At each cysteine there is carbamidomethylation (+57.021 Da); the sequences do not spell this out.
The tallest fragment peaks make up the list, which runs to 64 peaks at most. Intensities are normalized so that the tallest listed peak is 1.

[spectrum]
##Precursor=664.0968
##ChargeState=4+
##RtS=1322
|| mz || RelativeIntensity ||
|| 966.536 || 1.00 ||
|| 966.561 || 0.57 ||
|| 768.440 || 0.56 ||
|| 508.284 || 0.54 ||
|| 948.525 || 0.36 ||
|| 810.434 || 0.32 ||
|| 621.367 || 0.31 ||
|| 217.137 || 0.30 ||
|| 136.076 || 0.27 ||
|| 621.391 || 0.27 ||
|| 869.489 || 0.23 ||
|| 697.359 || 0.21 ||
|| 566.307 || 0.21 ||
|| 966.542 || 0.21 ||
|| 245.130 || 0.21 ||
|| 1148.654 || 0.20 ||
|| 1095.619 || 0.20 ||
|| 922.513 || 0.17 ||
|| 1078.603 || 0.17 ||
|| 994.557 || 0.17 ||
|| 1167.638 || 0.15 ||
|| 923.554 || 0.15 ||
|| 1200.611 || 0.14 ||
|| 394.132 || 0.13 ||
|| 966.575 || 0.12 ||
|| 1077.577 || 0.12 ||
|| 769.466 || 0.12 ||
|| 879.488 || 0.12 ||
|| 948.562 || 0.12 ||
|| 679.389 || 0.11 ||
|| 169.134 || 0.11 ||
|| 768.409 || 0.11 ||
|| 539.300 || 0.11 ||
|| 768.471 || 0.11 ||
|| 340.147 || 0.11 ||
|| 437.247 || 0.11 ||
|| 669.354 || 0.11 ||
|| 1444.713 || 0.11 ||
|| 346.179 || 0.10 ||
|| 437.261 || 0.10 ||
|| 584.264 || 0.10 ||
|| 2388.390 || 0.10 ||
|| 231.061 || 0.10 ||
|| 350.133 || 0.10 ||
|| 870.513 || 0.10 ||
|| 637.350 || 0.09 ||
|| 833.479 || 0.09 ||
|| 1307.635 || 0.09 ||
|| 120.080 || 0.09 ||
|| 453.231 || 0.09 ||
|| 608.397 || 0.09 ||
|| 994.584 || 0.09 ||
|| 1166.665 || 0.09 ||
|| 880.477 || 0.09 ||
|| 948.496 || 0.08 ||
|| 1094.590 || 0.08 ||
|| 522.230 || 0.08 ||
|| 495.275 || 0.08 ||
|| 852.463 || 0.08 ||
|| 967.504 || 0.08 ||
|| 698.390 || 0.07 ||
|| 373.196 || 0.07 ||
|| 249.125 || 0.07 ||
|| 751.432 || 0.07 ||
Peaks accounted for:
mz,ion
120.08,immonium F
136.08,immonium Y
217.14,a2
231.06,internal DD
245.13,b2
249.13,internal TF
346.18,internal PTF
350.13,internal AYD
437.25,y3
495.28,internal MHIL
508.28,y4
539.30,b10-H2O++
621.37,y5
669.35,a6
697.36,b6
768.44,y6
810.43,b7
852.46,y7-NH3
869.49,y7
948.53,y8-H2O
966.54,y8
966.56,a9
994.56,b9
1077.58,b10-H2O
1094.59,y9
1095.62,b10
1148.65,b11-H2O
1166.67,b11
1307.64,y11-NH3
1444.71,b13
Top candidate: IMLAMHILATAYDDQPTFLAYVR
How sure: 99%
Other contenders: none
Modifications: none
Calculated monoisotopic mass: 2652.3444 Da
Bond coverage: 14 of 22
Observed mass: 2652.358 Da

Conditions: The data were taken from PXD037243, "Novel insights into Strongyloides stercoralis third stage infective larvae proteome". The sample was prepared from Strongyloides stercoralis. The study characterises the proteome of Strongyloides stercoralis infective third-stage larvae (iL3) cultured from the stool of an infected person. Identified proteins were annotated by GO and InterPro terms and screened for low homology and predicted B-cell epitopes to propose serodiagnostic candidates. There is no comparison between conditions. Conditions of this sample: material: infective third-stage larvae (iL3); time: 3 days agar plate culture; extract: RapiGest SF in TEAB lysate, tryptic digest. Protein digestion was performed with trypsin. Source instrument: TripleTOF 5600.